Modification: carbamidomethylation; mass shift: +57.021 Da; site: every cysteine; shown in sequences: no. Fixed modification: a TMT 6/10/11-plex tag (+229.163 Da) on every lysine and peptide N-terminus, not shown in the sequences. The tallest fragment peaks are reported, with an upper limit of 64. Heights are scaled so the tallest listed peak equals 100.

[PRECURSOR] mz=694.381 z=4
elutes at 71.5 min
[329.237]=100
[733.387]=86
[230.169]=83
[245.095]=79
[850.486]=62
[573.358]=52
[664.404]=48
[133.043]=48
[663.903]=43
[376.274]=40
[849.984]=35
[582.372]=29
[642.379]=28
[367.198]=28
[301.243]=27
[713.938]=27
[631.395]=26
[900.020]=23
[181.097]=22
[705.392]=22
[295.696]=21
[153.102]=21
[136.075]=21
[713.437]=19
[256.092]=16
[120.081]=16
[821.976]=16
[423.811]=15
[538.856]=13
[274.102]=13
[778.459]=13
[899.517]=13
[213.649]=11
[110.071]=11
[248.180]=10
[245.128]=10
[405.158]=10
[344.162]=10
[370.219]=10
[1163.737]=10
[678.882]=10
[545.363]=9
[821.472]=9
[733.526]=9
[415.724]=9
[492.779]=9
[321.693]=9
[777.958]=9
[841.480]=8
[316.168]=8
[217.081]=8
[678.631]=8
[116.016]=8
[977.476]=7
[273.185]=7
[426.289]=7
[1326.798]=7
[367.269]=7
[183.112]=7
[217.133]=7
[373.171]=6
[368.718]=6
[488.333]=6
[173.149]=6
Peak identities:
m/z 376.27: y1+ +K
m/z 733.53: y2+ +K
m/z 367.27: y2++
m/z 423.81: y3++ +I
m/z 488.33: y4++ +E
m/z 538.86: y5++ +T
m/z 1163.74: y6+ +S
m/z 582.37: y6++
m/z 1326.80: y7+ +Y
m/z 663.90: y7++
m/z 713.44: y8++ +V
m/z 777.96: y9++ +E
m/z 821.47: y10++ +S
m/z 849.98: y11++ +G
m/z 899.52: y12++ +V
m/z 329.24: b1+ +V
m/z 426.29: b2+ +P
m/z 573.36: b3+ +F
m/z 733.39: b4+ +C
m/z 977.48: b6+ +PM(+15.99)
m/z 301.24: a1+
m/z 545.36: a3+
m/z 705.39: a4+
m/z 217.08: SE internal
m/z 217.13: PF-CO internal
m/z 245.10: PM(+15.99) internal
m/z 245.13: PF internal
m/z 256.09: GSE-H2O internal
m/z 274.10: GSE internal
m/z 344.16: PM(+15.99)V internal
m/z 373.17: VGSE internal
m/z 405.16: PFC internal
m/z 120.08: Imm-F
m/z 133.04: Imm-C(cam)
m/z 136.08: Imm-Y
m/z 230.17: whole tag
m/z 664.40: y7++ 13C
m/z 713.94: y8++ 13C
m/z 778.46: y9++ 13C
m/z 821.98: y10++ 13C
m/z 850.49: y11++ 13C
m/z 900.02: y12++ 13C
Best match: VPFCPM(+15.99)VGSEVYSTEIKK
Match confidence: 99%
Mods: oxidation on M6; Chemical formula: C117[13C]12H207N24[15N]3O35S2; Theoretical neutral mass: 2773.5003 Da; Intensity explained: 79%; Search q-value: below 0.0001; Protein's organism: Mus musculus; Neutral mass: 2773.495 Da; Residues the ladder does not order: P5-M6

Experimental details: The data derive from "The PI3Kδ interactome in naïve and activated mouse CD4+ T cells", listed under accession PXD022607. Biological source: Mus musculus. Experimental condition: material: CD4+ T cell blasts; extract: streptavidin affinity purification; mixed: p110δ-AviTag vs control pull-down, unstimulated vs TCR-stimulated. Peptides were generated by digestion with trypsin. The instrument in this experiment was Q Exactive Plus; ions were fragmented by HCD.